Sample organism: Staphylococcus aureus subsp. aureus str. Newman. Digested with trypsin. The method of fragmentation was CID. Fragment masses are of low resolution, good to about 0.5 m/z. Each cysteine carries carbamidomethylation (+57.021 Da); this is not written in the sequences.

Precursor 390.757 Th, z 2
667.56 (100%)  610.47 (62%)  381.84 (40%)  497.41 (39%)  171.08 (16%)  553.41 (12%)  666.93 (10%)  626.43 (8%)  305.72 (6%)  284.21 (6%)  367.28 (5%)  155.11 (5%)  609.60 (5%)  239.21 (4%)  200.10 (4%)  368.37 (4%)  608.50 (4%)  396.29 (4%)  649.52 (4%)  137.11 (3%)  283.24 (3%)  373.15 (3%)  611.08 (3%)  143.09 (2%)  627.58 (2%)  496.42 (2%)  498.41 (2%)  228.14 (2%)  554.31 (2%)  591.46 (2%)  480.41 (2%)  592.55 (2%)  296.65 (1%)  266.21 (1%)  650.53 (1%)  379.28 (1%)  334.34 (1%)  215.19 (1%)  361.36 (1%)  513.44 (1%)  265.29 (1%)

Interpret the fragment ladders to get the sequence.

The precursor ion (m/z 390.757, charge 2+) has a neutral mass of 779.499 Da.

Here is the y series, read from the C-terminus and starting from water plus a proton (19.018):
y 155.11: +136.09 = an open gap
y 283.24: +128.13 = K/Q
y 396.29: +113.05 = L/I
y 497.41: +101.12 = T
y 610.47: +113.06 = L/I
y 667.56: +57.09 = G
Gap between the last y ion and the whole peptide (MH+): 112.95 = L/I

The b ions, taken from the N-terminus, build up from a proton (1.007):
b2 171.08: +170.07 = maybe A + V, or G + L/I; order not shown
b3 284.21: +113.13 = L/I
b 626.43: +342.22 = maybe R + W; order not shown
From: last b ion; to: whole peptide (MH+ - H2O); difference: 136.07 = an open gap

So far the sequence reads LGLTL(K/Q)(136.09 Da), with masses in place of the unread parts. I and L are not distinguished.

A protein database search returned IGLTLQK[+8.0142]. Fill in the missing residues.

K[+8.0142] weighs 136.109, for the gap of 136.09.
Calculated mass 779.500 Da; observed 779.499 Da.

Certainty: firm
Interpreted peaks: [(155.11, "y1"), (283.24, "y2"), (396.29, "y3"), (497.41, "y4"), (610.47, "y5"), (305.72, "y5++"), (667.56, "y6"), (171.08, "b2"), (284.21, "b3"), (626.43, "b6"), (137.11, "y1-H2O"), (649.52, "y6-H2O"), (367.28, "b4-H2O"), (608.50, "b6-H2O"), (143.09, "a2"), (381.84, "parent-H2O++"), (627.58, "b6 isotope"), (650.53, "y6-H2O isotope")]